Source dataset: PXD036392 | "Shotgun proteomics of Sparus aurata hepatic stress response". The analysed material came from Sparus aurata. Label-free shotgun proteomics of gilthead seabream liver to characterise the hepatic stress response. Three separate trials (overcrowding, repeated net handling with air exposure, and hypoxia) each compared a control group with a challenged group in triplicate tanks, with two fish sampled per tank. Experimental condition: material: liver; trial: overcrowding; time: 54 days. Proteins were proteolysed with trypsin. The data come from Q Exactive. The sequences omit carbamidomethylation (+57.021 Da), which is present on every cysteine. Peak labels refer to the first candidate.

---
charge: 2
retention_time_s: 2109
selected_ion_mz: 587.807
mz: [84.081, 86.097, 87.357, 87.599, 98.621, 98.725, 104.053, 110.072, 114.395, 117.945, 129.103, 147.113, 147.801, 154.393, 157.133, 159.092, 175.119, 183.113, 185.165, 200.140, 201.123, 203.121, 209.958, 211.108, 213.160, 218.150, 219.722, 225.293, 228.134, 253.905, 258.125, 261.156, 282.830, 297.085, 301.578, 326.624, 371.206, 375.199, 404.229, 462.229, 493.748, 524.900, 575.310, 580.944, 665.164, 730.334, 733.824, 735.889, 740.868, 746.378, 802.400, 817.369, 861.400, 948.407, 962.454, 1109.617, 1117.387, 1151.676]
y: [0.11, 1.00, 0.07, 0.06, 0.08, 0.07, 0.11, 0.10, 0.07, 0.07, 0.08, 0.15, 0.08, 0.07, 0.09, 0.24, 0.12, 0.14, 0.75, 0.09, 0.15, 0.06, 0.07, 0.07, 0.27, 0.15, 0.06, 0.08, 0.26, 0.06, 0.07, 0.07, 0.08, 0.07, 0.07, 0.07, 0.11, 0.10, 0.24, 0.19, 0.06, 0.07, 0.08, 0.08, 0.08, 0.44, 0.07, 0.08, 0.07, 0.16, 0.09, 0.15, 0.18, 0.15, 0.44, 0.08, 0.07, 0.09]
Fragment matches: imm(L/I) (86.097), a2 (185.165), y9 (962.454), b2 (213.160), y4 (462.229), y8 (861.400), y7 (746.378), y1 (175.119), y3 (375.199), y5 (575.310)
Call: LVTDGNISAER - secure
Mods: none
Calculated mass: 1173.5990 Da
Share of listed intensity explained: 40%
Backbone bonds with an ion: 7 of 10
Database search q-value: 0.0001
Source protein: Spectrin beta chain (SPTBN1, A0A671WI59)
Organism: Sparus aurata
Measured neutral mass: 1173.599 Da
Order not shown by the fragments: L1-V2, G5-N6, A9-E10